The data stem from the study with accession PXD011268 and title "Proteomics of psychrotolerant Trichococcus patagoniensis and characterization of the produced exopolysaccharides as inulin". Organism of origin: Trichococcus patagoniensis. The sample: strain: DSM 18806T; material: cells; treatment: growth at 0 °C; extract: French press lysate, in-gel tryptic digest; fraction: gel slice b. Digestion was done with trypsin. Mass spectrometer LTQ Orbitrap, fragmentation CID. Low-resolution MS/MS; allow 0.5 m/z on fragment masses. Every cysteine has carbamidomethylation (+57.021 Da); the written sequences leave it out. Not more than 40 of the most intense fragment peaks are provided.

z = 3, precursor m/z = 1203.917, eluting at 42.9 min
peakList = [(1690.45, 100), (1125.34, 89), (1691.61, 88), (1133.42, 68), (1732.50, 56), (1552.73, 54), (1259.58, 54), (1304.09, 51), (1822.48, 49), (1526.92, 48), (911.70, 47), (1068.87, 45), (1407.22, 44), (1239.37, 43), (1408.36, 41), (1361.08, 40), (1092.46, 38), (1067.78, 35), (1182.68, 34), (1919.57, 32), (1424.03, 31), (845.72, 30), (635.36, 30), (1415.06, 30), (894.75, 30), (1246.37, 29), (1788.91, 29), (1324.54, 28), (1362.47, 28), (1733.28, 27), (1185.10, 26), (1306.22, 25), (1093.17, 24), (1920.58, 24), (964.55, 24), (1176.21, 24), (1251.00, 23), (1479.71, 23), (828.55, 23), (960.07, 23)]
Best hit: VNKTDGEFLEIDNPSEMPDATTIQSIEEPYVK
Confidence: good, 90%
Mods: none | Backbone bonds with an ion: 14 of 31 | Protein match: Elongation factor 4 (lepA, A0A2T5ILN8) | Residues: 383-414 | Organism: Trichococcus patagoniensis | Observed mass: 3608.729 Da | Residues whose order the peaks leave open: V1-D5, G6-L9, P14-E16, P18-I23, S25-I26, P29-V31
Peak annotations: {"635.36": "y5", "964.55": "y8", "1092.46": "y9", "911.70": "y16++", "1067.78": "y19++", "1125.34": "y20++", "1182.68": "y21++", "1239.37": "y22++", "1304.09": "y23++", "1526.92": "y27++", "1133.42": "b10", "1246.37": "b11", "1788.91": "b16", "894.75": "b16++", "1919.57": "b17", "960.07": "b17++", "1259.58": "b23++", "1424.03": "b26++", "1552.73": "b28++", "1732.50": "b31++", "1093.17": "b20-H2O++", "1251.00": "b23-NH3++ or b23-H2O++", "1415.06": "b26-NH3++ or b26-H2O++", "1920.58": "b17 M+1"}